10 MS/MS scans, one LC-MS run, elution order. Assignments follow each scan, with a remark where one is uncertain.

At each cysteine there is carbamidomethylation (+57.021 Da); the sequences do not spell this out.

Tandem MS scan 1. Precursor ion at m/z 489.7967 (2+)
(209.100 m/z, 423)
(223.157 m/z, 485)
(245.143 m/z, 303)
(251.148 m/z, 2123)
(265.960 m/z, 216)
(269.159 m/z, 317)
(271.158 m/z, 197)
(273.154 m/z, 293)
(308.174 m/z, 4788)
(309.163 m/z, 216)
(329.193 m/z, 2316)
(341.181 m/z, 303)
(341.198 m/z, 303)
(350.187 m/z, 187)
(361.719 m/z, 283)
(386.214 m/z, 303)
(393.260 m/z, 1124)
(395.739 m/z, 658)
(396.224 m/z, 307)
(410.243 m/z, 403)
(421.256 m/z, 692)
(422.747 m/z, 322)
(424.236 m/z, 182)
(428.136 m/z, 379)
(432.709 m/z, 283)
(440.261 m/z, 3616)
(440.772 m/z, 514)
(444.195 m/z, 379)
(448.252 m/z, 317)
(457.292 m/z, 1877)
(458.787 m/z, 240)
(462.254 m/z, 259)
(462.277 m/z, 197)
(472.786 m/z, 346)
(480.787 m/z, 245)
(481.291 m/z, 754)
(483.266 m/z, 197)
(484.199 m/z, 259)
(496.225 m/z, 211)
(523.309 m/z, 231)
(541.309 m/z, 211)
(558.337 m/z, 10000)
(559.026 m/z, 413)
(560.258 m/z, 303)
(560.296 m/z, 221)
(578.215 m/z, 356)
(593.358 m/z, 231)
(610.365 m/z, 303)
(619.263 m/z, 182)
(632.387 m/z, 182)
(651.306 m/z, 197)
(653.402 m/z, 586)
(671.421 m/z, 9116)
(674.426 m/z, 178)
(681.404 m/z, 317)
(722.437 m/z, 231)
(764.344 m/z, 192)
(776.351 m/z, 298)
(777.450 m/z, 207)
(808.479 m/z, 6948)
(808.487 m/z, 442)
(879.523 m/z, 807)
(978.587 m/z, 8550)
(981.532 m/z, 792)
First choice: VAHLTKPGR
Confidence: 99%
Mods: none
Elemental formula: C43H75N15O11
Calculated mass: 977.5770 Da
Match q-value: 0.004
From protein: Glycine--tRNA ligase beta subunit (glyS, Q57EW1)
Order not shown by the fragments: P7-R9
Fragment ions: y5-NH3 2+ 271.158 | b3 308.174 | y3 329.193 | a4 393.260 | y7-H2O 2+ 395.739 | y7-NH3 2+ 396.224 | b4 421.256 | y8 2+ 440.261 | y4 457.292 | prec-H2O 2+ 480.787 | prec-NH3 2+ 481.291 | y5-NH3 541.309 | y5 558.337 | b6-H2O 632.387 | y6-H2O 653.402 | y6 671.421 | y7 808.479 | y8 879.523 | prec 978.587

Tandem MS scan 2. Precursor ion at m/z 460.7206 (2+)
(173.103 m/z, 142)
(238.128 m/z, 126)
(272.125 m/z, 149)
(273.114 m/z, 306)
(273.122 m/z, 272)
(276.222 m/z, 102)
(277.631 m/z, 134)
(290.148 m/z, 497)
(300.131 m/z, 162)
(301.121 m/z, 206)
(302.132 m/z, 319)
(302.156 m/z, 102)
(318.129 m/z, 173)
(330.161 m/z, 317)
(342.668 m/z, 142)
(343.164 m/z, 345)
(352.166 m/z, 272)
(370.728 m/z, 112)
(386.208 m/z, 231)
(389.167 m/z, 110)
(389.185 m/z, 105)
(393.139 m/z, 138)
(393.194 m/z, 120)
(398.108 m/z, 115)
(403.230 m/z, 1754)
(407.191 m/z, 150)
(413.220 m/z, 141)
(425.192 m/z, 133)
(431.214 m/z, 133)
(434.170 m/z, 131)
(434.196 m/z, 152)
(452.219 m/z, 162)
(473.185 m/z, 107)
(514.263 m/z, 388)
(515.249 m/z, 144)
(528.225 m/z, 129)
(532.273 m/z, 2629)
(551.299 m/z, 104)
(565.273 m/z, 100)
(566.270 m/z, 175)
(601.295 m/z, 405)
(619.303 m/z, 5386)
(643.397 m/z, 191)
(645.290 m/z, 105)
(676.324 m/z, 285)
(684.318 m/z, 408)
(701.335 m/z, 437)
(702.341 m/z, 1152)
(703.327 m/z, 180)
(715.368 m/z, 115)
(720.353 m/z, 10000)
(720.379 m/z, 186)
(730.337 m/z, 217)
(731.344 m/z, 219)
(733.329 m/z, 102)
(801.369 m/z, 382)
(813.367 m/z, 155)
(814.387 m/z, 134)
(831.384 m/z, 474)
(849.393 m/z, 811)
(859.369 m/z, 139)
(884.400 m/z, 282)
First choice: AETSEIDR
Confidence: 99%
Mods: none
Elemental formula: C36H61N11O17
Calculated mass: 919.4247 Da
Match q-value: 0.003
From protein: Acyl carrier protein AcpXL (BruAb1_0867, Q57DQ1)
Order not shown by the fragments: D7-R8
Fragment ions: y2-NH3 273.122 | y2 290.148 | b3 302.132 | internal ETS 318.129 | y6-NH3 2+ 352.166 | y3-NH3 386.208 | b4 389.167 | y3 403.230 | internal TSEI 431.214 | y4-H2O 514.263 | y4-NH3 515.249 | y4 532.273 | y5-H2O 601.295 | y5 619.303 | y6-H2O 702.341 | y6-NH3 703.327 | y6 720.353 | y7-H2O 831.384 | y7 849.393

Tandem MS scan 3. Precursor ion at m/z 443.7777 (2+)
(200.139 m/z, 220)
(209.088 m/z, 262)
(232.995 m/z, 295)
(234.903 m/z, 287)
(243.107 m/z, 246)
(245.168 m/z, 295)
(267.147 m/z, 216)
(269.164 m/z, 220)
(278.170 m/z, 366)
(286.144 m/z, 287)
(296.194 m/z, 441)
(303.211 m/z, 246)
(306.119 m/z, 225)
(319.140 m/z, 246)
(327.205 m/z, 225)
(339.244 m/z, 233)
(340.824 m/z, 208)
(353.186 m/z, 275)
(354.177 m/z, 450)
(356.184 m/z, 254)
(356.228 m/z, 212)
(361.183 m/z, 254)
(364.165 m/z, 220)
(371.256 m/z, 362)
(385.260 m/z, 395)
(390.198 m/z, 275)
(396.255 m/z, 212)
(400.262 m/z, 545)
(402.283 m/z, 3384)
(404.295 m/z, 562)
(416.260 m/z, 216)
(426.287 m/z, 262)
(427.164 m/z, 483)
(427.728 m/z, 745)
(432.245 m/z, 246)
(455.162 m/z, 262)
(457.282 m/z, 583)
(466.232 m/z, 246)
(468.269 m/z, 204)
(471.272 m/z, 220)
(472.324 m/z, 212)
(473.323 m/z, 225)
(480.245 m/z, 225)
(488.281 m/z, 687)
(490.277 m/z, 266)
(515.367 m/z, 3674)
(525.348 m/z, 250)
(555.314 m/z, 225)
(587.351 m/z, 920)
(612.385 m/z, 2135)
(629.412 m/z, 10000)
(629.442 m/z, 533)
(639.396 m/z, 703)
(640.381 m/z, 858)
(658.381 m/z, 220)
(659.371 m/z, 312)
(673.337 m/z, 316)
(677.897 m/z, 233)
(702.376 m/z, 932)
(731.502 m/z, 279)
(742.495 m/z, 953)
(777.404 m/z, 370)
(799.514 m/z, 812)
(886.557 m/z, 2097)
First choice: SGINIVKR
Confidence: 99%
Mods: none
Elemental formula: C38H71N13O11
Calculated mass: 885.5396 Da
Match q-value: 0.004
From protein: Large ribosomal subunit protein uL24 (rplX, Q57CR9)
Order not shown by the fragments: K7-R8
Fragment ions: y2 303.211 | internal NIV 327.205 | b4-H2O 354.177 | y3-NH3 385.260 | y7 2+ 400.262 | y3 402.283 | y4 515.367 | y5-NH3 612.385 | y5 629.412 | y6 742.495 | y7 799.514

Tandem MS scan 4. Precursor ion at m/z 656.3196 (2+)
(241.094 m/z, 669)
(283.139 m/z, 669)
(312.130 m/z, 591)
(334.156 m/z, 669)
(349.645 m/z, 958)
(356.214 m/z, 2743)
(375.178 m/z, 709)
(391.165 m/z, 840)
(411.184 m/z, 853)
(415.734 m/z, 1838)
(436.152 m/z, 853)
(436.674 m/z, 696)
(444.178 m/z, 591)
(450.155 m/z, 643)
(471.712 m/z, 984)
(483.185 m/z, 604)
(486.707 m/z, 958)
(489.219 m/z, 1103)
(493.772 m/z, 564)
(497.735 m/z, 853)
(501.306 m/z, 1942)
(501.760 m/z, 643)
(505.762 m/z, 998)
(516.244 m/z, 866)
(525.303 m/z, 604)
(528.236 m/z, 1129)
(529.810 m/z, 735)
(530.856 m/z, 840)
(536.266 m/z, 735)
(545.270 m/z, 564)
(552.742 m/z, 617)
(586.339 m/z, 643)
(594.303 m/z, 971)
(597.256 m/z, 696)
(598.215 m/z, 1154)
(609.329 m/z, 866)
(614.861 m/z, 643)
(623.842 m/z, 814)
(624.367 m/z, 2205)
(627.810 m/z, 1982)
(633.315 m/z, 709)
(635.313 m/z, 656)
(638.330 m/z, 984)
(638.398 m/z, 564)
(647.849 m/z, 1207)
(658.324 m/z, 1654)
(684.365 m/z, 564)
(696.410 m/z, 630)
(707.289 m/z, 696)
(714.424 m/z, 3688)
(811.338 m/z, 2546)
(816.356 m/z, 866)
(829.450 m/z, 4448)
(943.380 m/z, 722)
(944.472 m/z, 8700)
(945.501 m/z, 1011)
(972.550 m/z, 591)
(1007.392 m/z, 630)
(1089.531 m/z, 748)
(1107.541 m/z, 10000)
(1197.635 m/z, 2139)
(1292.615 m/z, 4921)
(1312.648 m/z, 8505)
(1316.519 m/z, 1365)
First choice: GFYDN(+0.98)GRPLGSK
Confidence: 99%
Mods: deamidation on N5
Elemental formula: C58H86N16O19
Calculated mass: 1310.6255 Da
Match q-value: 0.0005
From protein: Cyclic beta 1-2 glucan synthetase (BruAb1_0108, Q57FR0)
Order not shown by the fragments: G6-R7, P8-K12
Fragment ions: b4 483.185 | y5 501.306 | y10-H2O 2+ 545.270 | b5 598.215 | y11 2+ 627.810 | y7-H2O 696.410 | y7 714.424 | b7 811.338 | y8 829.450 | y9 944.472 | y10-H2O 1089.531 | y10 1107.541

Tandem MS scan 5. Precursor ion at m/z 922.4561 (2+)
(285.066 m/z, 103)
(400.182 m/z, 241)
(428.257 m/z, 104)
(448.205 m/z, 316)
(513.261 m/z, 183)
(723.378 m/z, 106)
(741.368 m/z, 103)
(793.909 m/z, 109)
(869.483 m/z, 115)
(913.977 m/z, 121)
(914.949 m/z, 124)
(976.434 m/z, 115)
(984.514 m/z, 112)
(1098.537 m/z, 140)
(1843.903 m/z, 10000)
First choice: GAEAAIKEVNDAGGIN(+0.98)GEK
Confidence: 85%
Mods: deamidation on N16
Elemental formula: C76H126N22O31
Calculated mass: 1842.8959 Da
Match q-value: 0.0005
From protein: Leu/Ile/Val-binding protein homolog 1 (BruAb1_1767, Q57B99)
Order not shown by the fragments: G1-E3, K7-V9, N10-D11, A12-I15, N16-K19
Fragment ions: b5 400.182 | y4 448.205 | b6 513.261 | y16 2+ 793.909 | b9 869.483 | b11 1098.537 | prec 1843.903

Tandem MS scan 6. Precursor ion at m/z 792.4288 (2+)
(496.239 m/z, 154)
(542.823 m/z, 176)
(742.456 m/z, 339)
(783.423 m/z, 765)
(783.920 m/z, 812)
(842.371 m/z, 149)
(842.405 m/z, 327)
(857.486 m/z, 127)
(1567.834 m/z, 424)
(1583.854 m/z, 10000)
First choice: QLEEARN(+0.98)ALAIAQR
Confidence: 60%
Fragment ions: y10 2+ 542.823 | y7 742.456 | prec-H2O 2+ 783.423 | prec-NH3 2+ 783.920 | b7 842.405 | y8 857.486 | prec 1583.854

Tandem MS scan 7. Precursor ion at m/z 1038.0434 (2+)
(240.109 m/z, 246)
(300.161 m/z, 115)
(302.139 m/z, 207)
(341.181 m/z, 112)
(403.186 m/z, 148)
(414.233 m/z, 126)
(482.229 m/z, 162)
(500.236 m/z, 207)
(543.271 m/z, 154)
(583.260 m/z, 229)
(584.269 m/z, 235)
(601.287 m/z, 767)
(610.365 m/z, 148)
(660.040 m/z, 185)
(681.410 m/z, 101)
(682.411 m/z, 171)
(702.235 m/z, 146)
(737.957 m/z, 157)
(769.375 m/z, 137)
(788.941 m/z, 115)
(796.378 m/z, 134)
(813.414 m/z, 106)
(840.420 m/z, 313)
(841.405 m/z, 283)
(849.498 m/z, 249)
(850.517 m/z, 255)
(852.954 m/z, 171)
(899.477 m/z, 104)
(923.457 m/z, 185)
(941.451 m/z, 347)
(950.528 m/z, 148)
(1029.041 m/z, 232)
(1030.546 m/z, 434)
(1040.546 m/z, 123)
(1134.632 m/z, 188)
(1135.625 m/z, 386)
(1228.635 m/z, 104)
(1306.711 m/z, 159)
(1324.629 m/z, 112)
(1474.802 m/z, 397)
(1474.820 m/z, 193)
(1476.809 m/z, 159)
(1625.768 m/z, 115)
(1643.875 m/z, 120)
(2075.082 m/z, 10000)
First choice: TPTAETPAATPSTPAAPVPAAR
Confidence: 99%
Mods: none
Elemental formula: C90H147N25O31
Calculated mass: 2074.0695 Da
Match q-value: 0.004
From protein: DUF3597 domain-containing protein (BruAb2_0856, Q577D7)
Order not shown by the fragments: T1-T3, P7-A8, P11-S12, P14-A15, P17-R22
Fragment ions: b3 300.161 | internal TPAA 341.181 | internal TAET 403.186 | b5-H2O 482.229 | b5 500.236 | b6 601.287 | y6 610.365 | y7 681.410 | b8 769.375 | b9 840.420 | y9 849.498 | y18 2+ 852.954 | b10-H2O 923.457 | b10 941.451 | y10 950.528 | prec-H2O 2+ 1029.041 | y12 1134.632 | y14 1306.711 | y16 1474.802 | prec 2075.082

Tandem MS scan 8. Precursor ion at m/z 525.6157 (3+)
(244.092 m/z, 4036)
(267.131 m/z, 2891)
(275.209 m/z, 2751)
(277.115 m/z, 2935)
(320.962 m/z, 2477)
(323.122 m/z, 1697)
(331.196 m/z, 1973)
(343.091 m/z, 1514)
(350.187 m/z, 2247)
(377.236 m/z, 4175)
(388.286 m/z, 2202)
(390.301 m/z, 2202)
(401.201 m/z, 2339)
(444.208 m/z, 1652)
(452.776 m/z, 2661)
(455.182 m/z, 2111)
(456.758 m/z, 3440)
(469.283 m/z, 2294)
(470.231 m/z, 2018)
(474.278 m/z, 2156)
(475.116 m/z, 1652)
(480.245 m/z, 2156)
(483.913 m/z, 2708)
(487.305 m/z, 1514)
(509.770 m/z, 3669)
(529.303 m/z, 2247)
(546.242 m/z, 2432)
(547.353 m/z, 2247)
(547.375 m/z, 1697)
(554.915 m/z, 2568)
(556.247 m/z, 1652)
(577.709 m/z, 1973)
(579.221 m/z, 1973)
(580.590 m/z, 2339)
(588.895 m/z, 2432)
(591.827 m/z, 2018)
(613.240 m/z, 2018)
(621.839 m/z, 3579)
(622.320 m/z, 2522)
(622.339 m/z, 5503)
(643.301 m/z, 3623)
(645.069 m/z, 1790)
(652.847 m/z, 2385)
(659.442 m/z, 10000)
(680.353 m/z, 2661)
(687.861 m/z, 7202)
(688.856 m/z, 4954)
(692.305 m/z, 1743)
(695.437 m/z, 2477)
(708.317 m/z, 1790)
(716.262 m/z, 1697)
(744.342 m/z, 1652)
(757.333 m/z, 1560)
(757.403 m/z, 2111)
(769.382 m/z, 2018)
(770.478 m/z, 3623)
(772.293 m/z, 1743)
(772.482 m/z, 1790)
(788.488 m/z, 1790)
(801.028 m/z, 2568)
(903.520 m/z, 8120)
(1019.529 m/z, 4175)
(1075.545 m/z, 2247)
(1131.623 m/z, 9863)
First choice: SLDQLN(+0.98)DELGTLKK
Confidence: 99%
Mods: deamidation on N6
Elemental formula: C67H115N17O26
Calculated mass: 1573.8199 Da
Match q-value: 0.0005
From protein: Large ribosomal subunit protein uL29 (rpmC, Q57CR6)
Order not shown by the fragments: S1-L2, D3-Q4, L9-T11
Fragment ions: y2 275.209 | y3 388.286 | internal ELGT 401.201 | b4 444.208 | y9 2+ 509.770 | y11-NH3 2+ 621.839 | y6 659.442 | y12 2+ 687.861 | y7-H2O 770.478 | y7 788.488 | y8 903.520 | y10 1131.623

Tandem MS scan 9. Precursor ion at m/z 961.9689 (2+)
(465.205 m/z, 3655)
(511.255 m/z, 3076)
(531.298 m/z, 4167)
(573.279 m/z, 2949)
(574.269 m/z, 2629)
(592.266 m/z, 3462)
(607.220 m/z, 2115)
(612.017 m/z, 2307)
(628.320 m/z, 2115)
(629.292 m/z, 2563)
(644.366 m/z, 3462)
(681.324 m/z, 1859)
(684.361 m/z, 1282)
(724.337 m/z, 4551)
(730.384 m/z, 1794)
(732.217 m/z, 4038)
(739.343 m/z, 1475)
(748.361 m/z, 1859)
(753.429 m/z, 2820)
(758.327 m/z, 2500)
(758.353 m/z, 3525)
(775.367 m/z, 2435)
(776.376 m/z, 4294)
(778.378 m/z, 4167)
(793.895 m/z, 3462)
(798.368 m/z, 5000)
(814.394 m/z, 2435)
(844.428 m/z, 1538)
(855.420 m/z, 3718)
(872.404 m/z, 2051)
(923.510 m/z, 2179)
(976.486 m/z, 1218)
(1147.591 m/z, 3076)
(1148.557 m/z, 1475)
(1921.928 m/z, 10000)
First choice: TTFDPNVPQYDIQLDR via the M+1 peak
Confidence: 70%
Fragment ions: b4 465.205 | y4 531.298 | y5 644.366 | b7-NH3 758.327 | b7 775.367 | b7 13C 776.376 | y13-NH3 2+ 778.378 | a8 844.428 | b8 872.404 | y9 1147.591

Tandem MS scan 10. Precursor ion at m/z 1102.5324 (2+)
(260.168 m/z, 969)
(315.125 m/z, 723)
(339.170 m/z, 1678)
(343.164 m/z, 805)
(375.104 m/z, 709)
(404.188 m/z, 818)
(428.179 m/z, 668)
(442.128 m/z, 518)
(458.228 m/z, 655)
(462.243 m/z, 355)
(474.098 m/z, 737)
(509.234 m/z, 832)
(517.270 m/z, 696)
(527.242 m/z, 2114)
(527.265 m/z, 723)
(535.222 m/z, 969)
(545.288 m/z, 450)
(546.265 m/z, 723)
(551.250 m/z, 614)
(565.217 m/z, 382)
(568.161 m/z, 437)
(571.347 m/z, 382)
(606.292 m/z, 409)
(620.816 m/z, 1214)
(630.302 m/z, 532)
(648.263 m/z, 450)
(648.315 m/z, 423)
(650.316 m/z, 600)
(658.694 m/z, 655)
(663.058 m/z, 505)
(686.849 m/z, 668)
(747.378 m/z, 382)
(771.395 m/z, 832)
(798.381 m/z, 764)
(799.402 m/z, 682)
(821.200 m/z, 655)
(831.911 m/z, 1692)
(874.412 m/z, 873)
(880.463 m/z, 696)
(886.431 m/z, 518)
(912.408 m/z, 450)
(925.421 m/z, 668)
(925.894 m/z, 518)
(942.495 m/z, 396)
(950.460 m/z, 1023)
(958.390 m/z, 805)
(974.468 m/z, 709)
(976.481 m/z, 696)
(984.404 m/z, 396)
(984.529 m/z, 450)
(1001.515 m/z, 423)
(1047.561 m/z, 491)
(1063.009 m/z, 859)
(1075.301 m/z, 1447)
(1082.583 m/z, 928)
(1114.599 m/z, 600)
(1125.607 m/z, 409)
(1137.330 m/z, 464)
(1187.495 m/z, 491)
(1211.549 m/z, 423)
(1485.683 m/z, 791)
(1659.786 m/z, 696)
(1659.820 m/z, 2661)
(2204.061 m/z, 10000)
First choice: EQVTSPN(+0.98)GTTAAALDVLMGGDR
Confidence: 80%
Fragment ions: b3-H2O 339.170 | y4 404.188 | b4 458.228 | b5-H2O 527.242 | y5 535.222 | y6-H2O 630.302 | y6 648.315 | y14-H2O 2+ 686.849 | y7 747.378 | b13-H2O 1211.549 | y17 1659.786

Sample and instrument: The material is from Brucella abortus. The study characterises Mpc, a lipid transport complex with homology to the Mla and Pqi systems, in Brucella abortus, looking at its roles in envelope stress tolerance, macrophage survival and outer membrane vesicle lipid composition. This proteomics dataset is a Strep-tag pull-down of MpcA from a strain carrying chromosomal MpcA-StrepTag, used to identify its interaction partners. Recorded for this sample: material: cell lysate; extract: Strep-tag affinity pull-down of MpcA (MagStrep XT beads). For digestion, trypsin was used. The spectra were recorded on timsTOF Pro.